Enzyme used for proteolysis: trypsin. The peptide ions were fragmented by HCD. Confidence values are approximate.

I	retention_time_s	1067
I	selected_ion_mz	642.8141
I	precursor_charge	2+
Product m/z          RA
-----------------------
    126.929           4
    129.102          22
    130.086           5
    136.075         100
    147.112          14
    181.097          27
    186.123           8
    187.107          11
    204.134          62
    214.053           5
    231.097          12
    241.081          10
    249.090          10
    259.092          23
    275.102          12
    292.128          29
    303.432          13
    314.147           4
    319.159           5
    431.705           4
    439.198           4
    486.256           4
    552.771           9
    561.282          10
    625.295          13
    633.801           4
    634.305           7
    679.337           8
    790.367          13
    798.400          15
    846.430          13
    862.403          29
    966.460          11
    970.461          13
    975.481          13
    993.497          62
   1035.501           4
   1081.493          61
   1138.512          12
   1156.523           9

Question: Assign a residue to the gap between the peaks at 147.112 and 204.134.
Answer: The spacing of 57.022 matches glycine (G), whose residue mass is 57.021.

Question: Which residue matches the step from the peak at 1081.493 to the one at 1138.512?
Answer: The gap is 57.019, which matches glycine (G), residue mass 57.021.

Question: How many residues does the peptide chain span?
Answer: The peptide is 10 residues long.

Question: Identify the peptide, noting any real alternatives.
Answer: YQFLREEDGK
Chance of being right: 99%

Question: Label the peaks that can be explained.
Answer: y1+ 147.11; y2+ 204.13; y3+ 319.16; y7+ 846.43; y8+ 993.50; y9++ 561.28; b2+ 292.13; b3+ 439.20; b7+ 966.46; b8+ 1081.49; b9+ 1138.51; y1-H2O+ 129.10; y1-NH3+ 130.09; y2-H2O+ 186.12; y2-NH3+ 187.11; y8-H2O+ 975.48; y9-NH3++ 552.77; b2-NH3+ 275.10; prec-H2O++ 633.80; prec-NH3++ 634.31; int EE-CO 231.10; int EE-H2O 241.08; int EE 259.09; Y immonium 136.08

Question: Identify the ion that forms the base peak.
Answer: The ion observed at m/z 136.075 is Y immonium. It represents the immonium ion of tyrosine.

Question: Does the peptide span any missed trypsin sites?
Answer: Total missed: 1 (after R5).

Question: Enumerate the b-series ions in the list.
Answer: b2, b3, b7, b8 and b9.